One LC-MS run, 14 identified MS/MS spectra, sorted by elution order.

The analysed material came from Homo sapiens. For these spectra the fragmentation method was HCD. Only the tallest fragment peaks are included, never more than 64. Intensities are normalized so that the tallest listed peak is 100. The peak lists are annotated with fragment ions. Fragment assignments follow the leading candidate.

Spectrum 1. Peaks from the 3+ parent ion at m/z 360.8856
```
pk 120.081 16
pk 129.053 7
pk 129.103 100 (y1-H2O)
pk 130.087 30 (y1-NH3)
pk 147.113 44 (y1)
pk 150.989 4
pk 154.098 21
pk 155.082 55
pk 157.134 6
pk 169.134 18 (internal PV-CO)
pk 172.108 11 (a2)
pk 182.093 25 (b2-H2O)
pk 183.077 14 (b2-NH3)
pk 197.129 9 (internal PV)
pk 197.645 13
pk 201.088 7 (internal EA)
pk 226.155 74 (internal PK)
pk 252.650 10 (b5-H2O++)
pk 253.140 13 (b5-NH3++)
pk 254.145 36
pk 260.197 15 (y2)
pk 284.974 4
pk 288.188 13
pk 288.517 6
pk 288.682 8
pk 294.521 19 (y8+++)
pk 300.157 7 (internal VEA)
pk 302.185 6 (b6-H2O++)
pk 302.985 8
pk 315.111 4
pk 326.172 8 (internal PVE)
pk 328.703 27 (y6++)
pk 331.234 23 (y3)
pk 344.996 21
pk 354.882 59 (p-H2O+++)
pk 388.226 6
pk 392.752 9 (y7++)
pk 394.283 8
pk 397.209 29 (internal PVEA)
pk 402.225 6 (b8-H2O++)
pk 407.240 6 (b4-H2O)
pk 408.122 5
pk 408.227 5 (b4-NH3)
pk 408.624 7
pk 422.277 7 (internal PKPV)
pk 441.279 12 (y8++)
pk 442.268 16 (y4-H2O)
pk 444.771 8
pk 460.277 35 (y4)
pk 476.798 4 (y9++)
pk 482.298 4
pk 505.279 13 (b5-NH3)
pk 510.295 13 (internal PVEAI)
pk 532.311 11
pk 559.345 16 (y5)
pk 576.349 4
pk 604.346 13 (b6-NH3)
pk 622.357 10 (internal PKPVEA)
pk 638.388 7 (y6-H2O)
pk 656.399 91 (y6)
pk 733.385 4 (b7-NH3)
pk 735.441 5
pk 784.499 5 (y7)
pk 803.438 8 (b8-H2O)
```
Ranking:
#1 QAPKPVEAIK 99%
Calculated monoisotopic mass: 1079.6339 Da; Precursor mass error: +1.0 ppm; Backbone bonds with an ion: 9 of 9; Residues whose order the peaks leave open: none

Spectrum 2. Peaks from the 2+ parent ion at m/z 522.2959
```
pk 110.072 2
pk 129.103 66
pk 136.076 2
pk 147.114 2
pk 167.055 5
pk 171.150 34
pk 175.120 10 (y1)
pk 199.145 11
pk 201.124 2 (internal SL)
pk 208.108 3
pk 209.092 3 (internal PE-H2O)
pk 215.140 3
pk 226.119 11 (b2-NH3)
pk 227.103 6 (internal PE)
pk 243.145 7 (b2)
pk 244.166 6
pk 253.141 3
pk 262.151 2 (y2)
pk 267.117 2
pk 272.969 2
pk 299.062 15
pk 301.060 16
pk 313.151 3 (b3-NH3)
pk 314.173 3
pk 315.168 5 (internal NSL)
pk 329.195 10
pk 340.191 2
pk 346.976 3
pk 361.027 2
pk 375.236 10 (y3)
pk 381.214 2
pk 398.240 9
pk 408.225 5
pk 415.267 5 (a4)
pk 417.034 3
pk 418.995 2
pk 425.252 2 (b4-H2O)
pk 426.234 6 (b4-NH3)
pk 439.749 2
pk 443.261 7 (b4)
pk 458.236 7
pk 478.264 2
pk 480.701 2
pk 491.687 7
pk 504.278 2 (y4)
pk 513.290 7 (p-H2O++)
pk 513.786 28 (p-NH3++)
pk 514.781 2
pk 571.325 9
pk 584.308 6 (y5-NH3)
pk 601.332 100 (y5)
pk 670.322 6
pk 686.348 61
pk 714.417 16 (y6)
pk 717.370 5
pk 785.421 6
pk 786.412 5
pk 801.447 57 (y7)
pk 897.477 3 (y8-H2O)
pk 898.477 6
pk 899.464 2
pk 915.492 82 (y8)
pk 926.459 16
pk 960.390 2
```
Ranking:
#1 KNSLPELSR 99%
Calculated monoisotopic mass: 1042.5771 Da; Precursor mass error: +0.1 ppm; Backbone bonds with an ion: 8 of 8; Residues whose order the peaks leave open: none

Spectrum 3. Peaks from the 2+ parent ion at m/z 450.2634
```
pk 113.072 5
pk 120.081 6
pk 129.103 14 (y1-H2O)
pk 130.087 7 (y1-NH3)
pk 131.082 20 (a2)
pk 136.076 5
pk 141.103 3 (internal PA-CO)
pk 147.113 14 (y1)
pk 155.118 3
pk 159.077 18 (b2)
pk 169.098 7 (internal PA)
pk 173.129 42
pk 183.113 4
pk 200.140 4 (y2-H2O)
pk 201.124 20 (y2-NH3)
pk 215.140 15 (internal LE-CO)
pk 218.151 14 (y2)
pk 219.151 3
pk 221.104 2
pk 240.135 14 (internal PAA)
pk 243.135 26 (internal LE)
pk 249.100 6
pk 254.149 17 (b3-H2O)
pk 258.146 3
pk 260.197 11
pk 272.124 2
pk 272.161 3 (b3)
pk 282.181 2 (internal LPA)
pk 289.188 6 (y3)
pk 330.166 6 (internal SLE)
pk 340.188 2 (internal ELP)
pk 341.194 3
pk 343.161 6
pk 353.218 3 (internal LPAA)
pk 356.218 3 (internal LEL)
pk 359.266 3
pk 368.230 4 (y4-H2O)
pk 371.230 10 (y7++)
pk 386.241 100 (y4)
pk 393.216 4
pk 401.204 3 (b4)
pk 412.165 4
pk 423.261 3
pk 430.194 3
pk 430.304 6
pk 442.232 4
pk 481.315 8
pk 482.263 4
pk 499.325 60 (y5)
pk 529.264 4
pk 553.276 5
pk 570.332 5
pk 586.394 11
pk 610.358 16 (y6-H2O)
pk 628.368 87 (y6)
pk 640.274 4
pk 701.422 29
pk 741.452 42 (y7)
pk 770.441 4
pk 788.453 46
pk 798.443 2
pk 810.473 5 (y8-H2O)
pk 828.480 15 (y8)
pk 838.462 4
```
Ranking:
#1 ASLELPAAK 99%
Calculated monoisotopic mass: 898.5124 Da; Precursor mass error: -0.2 ppm; Backbone bonds with an ion: 8 of 8; Residues whose order the peaks leave open: none

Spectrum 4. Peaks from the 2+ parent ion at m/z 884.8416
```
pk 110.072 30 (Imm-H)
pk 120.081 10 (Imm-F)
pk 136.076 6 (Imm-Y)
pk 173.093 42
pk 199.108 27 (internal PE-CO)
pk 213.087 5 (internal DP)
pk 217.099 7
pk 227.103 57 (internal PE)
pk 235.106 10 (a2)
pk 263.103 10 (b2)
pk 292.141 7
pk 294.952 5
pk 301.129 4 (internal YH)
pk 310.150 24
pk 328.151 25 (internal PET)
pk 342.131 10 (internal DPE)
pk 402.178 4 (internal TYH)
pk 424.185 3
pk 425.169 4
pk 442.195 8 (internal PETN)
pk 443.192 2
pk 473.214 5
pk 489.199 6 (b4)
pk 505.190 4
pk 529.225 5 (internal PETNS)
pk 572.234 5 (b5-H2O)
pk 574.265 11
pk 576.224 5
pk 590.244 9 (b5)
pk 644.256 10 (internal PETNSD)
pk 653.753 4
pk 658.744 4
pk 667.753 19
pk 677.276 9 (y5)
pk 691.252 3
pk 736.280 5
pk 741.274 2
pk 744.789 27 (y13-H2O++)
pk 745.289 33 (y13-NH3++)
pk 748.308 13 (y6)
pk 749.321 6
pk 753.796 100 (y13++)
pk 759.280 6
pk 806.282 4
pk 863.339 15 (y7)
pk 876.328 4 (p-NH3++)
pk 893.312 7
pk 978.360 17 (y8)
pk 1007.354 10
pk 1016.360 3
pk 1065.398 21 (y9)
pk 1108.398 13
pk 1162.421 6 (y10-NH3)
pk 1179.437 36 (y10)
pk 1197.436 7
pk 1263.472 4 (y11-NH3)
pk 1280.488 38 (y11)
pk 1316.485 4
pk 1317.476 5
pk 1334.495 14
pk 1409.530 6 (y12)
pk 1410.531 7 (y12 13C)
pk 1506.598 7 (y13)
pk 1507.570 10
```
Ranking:
#1 FDPETNSDDAC(cam)TYHP 98%
Calculated monoisotopic mass: 1767.6682 Da; Precursor mass error: +0.2 ppm; Backbone bonds with an ion: 9 of 14; Residues whose order the peaks leave open: F1-D2, C11-P15

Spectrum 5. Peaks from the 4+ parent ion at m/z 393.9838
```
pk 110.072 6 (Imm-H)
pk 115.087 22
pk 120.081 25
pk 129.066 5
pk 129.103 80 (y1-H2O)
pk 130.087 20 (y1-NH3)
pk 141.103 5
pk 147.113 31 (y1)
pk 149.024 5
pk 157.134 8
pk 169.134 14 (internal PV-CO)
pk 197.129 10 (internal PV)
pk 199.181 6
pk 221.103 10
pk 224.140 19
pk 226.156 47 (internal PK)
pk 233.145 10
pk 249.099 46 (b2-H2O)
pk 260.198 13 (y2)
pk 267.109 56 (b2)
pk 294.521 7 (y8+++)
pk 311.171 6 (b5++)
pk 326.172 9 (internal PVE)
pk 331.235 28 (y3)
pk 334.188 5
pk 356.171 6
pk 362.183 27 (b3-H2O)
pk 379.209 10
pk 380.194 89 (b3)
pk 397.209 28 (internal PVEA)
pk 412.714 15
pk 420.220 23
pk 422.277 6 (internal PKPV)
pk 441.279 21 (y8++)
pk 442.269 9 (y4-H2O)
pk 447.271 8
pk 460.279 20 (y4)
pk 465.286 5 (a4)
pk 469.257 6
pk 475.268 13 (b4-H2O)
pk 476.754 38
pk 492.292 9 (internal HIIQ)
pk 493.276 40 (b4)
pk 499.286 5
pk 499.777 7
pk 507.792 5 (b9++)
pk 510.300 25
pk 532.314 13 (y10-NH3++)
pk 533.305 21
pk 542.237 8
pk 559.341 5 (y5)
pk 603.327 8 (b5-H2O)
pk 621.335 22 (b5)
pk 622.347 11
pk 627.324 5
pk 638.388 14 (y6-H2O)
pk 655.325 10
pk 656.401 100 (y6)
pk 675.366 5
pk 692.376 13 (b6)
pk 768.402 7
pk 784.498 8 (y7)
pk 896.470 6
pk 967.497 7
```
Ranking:
#1 EHIIQAPKPVEAIK 99%
Calculated monoisotopic mass: 1571.9035 Da; Precursor mass error: +1.6 ppm; Backbone bonds with an ion: 12 of 13; Residues whose order the peaks leave open: E1-H2

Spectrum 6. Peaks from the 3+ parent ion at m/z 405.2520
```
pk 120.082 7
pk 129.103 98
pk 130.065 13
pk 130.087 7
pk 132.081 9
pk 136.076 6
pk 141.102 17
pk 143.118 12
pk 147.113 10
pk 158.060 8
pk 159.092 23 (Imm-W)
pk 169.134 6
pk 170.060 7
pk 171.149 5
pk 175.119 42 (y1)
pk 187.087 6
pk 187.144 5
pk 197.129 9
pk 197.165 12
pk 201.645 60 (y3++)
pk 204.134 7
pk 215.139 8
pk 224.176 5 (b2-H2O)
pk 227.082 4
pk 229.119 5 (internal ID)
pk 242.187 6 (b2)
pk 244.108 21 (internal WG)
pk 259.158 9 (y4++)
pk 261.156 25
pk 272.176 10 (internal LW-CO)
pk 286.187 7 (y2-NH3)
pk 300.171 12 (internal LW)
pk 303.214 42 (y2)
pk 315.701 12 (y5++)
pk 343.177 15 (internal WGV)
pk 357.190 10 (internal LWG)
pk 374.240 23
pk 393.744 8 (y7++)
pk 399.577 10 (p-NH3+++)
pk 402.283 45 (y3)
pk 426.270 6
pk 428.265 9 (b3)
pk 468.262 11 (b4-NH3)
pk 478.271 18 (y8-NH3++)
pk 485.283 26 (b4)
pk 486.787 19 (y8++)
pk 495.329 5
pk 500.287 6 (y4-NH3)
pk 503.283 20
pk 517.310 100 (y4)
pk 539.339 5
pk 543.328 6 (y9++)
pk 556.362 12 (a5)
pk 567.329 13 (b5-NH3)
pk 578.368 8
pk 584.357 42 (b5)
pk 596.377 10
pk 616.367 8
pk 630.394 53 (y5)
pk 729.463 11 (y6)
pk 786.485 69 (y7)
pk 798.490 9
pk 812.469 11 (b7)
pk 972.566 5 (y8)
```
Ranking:
#1 KLWGVIDVKR 99%
Calculated monoisotopic mass: 1212.7343 Da; Precursor mass error: -0.1 ppm; Backbone bonds with an ion: 9 of 9; Residues whose order the peaks leave open: none

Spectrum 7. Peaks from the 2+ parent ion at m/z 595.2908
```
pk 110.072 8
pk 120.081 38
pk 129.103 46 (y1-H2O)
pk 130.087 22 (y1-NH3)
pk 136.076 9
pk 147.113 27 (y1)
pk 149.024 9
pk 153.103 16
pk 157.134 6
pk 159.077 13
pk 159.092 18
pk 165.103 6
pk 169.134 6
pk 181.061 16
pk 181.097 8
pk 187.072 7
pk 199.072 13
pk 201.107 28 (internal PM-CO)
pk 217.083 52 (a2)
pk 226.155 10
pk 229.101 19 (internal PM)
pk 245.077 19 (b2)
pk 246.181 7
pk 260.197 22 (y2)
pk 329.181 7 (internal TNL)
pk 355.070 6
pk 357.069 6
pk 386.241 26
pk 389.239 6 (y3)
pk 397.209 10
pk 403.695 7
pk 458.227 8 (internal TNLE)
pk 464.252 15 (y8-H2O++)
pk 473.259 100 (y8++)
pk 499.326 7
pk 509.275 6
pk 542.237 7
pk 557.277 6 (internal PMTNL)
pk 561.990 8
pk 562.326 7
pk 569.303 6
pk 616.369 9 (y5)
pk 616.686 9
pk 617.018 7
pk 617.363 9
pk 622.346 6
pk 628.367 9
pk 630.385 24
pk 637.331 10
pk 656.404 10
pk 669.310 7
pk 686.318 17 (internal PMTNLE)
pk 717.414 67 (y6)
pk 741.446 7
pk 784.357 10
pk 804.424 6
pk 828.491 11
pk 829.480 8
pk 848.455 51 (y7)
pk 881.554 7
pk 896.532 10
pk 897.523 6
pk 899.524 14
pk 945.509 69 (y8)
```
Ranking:
#1 DEPMTNLELK 99%
Calculated monoisotopic mass: 1188.5696 Da; Precursor mass error: -2.2 ppm; Backbone bonds with an ion: 7 of 9; Residues whose order the peaks leave open: D1-E2, N6-L7

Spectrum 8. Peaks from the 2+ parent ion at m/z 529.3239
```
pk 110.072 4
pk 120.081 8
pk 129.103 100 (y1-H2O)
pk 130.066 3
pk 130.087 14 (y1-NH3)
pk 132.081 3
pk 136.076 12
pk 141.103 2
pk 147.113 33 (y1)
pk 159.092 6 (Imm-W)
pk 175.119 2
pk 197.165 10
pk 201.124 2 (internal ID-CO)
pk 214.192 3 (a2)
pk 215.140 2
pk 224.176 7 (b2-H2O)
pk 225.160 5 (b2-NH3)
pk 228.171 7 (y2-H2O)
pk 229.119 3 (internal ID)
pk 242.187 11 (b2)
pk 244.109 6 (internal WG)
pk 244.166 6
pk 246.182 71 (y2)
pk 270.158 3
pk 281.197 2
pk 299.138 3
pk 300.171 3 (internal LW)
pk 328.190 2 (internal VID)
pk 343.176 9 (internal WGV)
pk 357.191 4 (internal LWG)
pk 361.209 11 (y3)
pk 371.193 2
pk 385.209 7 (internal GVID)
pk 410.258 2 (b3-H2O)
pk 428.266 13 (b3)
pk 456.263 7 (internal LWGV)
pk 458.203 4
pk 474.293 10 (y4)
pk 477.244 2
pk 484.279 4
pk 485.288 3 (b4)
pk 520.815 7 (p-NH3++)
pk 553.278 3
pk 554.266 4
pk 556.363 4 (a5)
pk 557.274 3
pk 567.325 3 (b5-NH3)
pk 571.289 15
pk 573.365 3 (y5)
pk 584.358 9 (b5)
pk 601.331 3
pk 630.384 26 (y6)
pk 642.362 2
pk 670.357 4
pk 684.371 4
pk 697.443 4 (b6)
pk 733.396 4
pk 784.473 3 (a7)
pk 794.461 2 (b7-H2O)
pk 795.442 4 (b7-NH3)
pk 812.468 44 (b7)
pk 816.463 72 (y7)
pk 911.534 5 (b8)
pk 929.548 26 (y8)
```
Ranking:
#1 KLWGVIDVK 99%
Calculated monoisotopic mass: 1056.6332 Da; Precursor mass error: +0.1 ppm; Backbone bonds with an ion: 8 of 8; Residues whose order the peaks leave open: none

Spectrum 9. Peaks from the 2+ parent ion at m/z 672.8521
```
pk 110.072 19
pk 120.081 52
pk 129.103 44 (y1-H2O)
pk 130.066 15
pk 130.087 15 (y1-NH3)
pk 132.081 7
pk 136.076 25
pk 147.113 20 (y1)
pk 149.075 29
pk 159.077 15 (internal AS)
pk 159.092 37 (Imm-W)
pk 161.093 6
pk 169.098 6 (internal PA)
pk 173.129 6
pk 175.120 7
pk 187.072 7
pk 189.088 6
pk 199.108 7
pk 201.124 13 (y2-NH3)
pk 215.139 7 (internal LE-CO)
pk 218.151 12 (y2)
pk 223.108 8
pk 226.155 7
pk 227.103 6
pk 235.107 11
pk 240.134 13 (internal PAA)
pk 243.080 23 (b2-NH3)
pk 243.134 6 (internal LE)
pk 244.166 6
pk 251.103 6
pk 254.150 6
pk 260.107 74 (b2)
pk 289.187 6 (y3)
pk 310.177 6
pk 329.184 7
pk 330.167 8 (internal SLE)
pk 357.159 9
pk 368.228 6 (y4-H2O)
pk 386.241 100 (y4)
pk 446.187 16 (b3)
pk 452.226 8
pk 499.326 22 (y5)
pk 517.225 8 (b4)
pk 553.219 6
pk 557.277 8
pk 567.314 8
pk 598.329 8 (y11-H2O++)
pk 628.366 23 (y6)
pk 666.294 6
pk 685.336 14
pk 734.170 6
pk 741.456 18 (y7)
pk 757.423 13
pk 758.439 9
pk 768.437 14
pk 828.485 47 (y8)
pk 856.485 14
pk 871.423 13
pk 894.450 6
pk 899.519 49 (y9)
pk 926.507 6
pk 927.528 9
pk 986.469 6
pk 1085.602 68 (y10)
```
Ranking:
#1 MQWASLELPAAK 99%
Calculated monoisotopic mass: 1343.6908 Da; Precursor mass error: -0.8 ppm; Backbone bonds with an ion: 10 of 11; Residues whose order the peaks leave open: M1-Q2

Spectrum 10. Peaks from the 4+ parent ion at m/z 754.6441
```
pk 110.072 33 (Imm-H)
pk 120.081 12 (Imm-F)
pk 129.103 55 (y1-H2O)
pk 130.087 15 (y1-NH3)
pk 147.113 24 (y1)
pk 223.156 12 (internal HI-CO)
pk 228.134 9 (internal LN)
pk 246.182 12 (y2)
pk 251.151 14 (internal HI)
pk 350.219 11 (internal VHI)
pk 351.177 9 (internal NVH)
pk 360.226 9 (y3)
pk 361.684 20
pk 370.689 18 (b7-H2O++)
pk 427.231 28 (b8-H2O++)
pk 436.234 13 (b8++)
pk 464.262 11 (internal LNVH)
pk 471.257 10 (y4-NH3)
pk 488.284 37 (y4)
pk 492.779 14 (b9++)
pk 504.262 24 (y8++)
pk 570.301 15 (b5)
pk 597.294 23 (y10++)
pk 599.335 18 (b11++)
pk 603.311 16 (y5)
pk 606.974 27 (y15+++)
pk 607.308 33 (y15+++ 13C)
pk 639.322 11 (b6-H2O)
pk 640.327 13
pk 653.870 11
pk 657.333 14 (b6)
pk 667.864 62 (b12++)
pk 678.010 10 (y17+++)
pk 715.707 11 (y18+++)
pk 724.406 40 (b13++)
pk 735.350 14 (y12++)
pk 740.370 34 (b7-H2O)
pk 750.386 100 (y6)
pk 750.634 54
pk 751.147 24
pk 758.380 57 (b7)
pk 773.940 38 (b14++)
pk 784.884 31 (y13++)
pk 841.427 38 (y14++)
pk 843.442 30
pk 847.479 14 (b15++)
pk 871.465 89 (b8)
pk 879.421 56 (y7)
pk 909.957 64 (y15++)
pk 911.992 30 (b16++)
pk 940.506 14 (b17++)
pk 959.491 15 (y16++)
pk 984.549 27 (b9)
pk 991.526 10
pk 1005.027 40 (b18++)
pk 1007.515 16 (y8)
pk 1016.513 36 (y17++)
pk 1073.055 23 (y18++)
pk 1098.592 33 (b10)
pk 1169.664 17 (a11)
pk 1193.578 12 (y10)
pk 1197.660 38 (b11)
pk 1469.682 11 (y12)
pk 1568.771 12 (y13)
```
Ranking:
#1 RVEANSTLLNVHIVFEGEKEFDQNVK 99%
Calculated monoisotopic mass: 3014.5461 Da; Precursor mass error: +0.4 ppm; Backbone bonds with an ion: 21 of 25; Residues whose order the peaks leave open: R1-N5

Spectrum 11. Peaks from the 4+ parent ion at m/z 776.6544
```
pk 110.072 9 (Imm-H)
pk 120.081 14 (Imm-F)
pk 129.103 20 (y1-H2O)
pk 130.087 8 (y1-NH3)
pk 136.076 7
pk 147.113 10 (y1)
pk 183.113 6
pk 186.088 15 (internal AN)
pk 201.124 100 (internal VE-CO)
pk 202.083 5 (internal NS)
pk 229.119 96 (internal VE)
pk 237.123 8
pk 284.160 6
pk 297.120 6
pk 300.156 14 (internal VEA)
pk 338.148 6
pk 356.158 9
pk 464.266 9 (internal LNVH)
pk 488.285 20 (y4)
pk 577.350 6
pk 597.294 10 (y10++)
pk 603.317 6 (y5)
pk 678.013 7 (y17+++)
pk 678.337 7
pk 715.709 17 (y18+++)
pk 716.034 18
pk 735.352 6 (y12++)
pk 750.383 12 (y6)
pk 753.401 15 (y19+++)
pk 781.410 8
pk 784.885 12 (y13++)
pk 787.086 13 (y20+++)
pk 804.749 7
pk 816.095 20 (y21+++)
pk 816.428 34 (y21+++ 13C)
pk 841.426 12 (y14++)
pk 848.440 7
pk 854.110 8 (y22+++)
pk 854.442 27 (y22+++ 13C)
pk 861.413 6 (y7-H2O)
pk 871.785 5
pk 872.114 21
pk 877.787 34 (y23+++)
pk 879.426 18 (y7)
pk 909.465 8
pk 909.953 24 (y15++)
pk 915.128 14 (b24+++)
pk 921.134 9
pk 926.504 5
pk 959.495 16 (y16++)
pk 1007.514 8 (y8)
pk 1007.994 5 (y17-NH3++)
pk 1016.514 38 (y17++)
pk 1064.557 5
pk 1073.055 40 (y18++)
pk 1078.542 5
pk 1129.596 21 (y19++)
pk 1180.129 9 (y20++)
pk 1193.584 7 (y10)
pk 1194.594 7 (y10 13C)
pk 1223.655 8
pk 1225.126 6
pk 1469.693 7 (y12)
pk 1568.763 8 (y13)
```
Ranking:
#1 SRVEANSTLLNVHIVFEGEKEFDQNVK selected as M+1 90%
Calculated monoisotopic mass: 3101.5782 Da; Backbone bonds with an ion: 20 of 26; Residues whose order the peaks leave open: S1-E4, F16-E17, G18-E19, N25-V26

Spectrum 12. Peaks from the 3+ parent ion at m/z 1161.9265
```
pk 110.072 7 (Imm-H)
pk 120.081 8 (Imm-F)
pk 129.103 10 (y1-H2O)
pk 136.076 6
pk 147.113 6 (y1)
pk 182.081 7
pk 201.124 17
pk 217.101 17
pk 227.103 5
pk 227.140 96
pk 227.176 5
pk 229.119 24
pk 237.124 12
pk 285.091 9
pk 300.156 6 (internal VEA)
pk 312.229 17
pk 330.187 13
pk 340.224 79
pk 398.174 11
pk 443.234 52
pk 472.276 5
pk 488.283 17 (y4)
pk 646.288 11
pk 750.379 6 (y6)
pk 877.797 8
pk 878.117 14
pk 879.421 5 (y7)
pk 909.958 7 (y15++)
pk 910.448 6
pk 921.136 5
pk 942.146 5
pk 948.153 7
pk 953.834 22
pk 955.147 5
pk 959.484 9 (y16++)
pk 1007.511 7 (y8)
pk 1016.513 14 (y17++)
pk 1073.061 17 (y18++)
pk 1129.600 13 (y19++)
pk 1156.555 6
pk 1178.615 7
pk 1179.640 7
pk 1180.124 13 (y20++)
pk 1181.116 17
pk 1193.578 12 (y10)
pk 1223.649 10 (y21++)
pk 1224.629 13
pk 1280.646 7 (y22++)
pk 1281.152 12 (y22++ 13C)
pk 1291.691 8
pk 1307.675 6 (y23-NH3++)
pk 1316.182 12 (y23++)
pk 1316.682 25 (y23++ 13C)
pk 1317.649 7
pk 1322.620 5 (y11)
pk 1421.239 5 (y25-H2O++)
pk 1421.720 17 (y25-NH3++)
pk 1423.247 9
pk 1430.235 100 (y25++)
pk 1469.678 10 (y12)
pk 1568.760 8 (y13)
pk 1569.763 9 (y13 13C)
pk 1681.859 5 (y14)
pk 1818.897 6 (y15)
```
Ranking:
#1 (ac)-PELSRVEANSTLLNVHIVFEGEKEFDQNVK 99%
Calculated monoisotopic mass: 3482.7682 Da; Precursor mass error: -3.0 ppm; Backbone bonds with an ion: 20 of 29; Residues whose order the peaks leave open: P1-R5, V6-E7, G21-E22, F25-D26, Q27-V29

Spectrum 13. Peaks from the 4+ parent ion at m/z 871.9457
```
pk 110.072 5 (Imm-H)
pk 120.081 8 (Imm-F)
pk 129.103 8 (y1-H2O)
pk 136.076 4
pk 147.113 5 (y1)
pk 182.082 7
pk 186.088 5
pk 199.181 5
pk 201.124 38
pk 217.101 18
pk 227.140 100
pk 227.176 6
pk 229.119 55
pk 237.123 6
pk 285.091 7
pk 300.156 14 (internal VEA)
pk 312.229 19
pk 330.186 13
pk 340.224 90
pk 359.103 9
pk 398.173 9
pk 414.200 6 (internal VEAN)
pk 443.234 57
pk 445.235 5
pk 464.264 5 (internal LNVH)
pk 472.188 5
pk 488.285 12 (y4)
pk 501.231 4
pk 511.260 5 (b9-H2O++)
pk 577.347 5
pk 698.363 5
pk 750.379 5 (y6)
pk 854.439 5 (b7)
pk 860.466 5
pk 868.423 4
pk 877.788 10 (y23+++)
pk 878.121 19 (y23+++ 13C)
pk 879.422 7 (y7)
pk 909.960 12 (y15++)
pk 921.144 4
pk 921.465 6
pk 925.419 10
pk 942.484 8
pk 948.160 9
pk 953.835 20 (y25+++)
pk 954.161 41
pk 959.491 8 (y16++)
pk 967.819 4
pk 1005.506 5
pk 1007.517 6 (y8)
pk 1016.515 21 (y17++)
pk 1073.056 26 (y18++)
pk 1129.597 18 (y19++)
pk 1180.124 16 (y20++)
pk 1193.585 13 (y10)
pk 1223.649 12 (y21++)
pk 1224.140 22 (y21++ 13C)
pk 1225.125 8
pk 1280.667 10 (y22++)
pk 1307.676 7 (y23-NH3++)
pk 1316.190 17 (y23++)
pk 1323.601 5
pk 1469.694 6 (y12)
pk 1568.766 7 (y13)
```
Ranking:
#1 (carb)-PELSRVEANSTLLNVHIVFEGEKEFDQNVK 99%
Calculated monoisotopic mass: 3483.7634 Da; Precursor mass error: -2.8 ppm; Backbone bonds with an ion: 18 of 29; Residues whose order the peaks leave open: P1-R5, V6-E7, H16-I17, F19-E20, G21-E22, F25-D26, Q27-V29

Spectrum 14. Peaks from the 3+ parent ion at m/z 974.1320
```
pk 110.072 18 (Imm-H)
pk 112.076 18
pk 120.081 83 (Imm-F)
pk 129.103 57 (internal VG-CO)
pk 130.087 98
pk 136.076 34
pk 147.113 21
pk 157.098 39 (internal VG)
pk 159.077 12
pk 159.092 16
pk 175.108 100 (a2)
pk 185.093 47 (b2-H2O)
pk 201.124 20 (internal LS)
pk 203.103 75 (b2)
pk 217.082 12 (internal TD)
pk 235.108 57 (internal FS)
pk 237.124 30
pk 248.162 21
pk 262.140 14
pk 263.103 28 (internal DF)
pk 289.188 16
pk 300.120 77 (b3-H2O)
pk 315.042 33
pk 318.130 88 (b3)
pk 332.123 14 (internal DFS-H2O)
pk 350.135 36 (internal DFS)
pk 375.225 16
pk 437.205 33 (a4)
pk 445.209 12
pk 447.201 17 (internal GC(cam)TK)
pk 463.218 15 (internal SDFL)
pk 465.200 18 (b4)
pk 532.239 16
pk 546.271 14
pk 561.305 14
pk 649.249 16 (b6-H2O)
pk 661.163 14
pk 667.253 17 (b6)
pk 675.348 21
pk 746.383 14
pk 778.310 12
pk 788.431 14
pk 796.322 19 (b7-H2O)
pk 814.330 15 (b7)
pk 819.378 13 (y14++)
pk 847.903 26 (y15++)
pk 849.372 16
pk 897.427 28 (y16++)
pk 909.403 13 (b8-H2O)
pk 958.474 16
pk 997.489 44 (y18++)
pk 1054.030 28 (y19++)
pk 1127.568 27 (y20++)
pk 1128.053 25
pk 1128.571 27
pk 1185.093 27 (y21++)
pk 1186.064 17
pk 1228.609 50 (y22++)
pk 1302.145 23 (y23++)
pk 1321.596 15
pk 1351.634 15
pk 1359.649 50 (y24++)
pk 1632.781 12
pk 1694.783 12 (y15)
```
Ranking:
#1 TTDFSDFLSIVGC(cam)TKGRHN(deam)SEKPPEP 90%
Calculated monoisotopic mass: 2919.3709 Da; Precursor mass error: +1.1 ppm; Backbone bonds with an ion: 10 of 25; Residues whose order the peaks leave open: S9-I10, C13-P26